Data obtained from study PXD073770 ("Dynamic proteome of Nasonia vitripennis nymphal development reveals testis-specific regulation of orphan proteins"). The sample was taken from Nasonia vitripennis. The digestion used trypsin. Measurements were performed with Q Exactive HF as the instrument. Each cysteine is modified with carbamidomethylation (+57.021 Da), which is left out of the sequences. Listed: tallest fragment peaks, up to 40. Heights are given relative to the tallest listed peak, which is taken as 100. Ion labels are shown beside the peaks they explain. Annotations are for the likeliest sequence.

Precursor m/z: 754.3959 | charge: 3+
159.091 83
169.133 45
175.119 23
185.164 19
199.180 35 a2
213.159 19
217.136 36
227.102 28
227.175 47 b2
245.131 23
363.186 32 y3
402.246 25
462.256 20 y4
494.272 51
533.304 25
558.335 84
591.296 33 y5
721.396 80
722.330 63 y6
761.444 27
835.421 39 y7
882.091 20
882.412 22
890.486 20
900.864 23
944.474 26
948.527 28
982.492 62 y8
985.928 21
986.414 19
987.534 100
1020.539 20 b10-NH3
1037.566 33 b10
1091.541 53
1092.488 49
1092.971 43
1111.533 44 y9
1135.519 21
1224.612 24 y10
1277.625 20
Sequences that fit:
#1 LLLGPENTAQIEFLMEVTDK - 0.90
Molecular formula: C101H165N23O33S | Theoretical neutral mass: 2260.1661 Da | Precursor mass error: -0.1 ppm | Explained intensity: 31% | Bonds covered: 9 of 19 | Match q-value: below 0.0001 | Observed mass: 2260.166 Da